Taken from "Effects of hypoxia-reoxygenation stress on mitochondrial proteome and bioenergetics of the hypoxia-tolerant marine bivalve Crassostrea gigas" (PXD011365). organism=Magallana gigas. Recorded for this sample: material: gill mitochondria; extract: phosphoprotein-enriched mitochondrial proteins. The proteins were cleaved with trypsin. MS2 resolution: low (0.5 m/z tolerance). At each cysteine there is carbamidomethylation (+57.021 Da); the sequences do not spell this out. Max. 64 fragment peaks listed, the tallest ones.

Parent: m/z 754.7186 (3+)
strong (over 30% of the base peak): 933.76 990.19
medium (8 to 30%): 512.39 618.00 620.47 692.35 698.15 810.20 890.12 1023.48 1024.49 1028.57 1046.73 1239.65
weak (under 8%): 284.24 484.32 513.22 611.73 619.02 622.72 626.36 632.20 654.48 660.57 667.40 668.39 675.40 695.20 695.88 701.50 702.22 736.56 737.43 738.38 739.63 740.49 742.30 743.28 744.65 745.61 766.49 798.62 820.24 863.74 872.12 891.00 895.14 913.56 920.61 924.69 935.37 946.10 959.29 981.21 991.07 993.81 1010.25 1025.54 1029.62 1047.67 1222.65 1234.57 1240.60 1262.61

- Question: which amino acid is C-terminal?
  The residue is lysine (K).

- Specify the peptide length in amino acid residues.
  The peptide is 19 residues long.

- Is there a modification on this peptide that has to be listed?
  None.

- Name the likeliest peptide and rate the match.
  GLLLSCIRDPNPCVFFEPK
Confidence: 99%
Runners-up: none

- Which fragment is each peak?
  667.40 is y5+ | 766.49 is y6+ | 1023.48 is y8+ | 512.39 is y8++ | 1234.57 is y10+ | 618.00 is y10++ | 675.40 is y11++ | 810.20 is y13++ | 890.12 is y14++ | 933.76 is y15++ | 990.19 is y16++ | 1046.73 is y17++ | 698.15 is y17+++ | 284.24 is b3+ | 484.32 is b5+ | 913.56 is b8+ | 1028.57 is b9+ | 1239.65 is b11+ | 620.47 is b11++ | 872.12 is b15++ | 626.36 is b6-H2O+ | 1222.65 is b11-NH3+ | 692.35 is y17-H2O+++ or y17-NH3+++ | 668.39 is y5+ 13C | 1024.49 is y8+ 13C | 1029.62 is b9+ 13C | 1240.60 is b11+ 13C

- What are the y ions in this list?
  y5, y6, y8, y10, y11, y13, y14, y15, y16 and y17.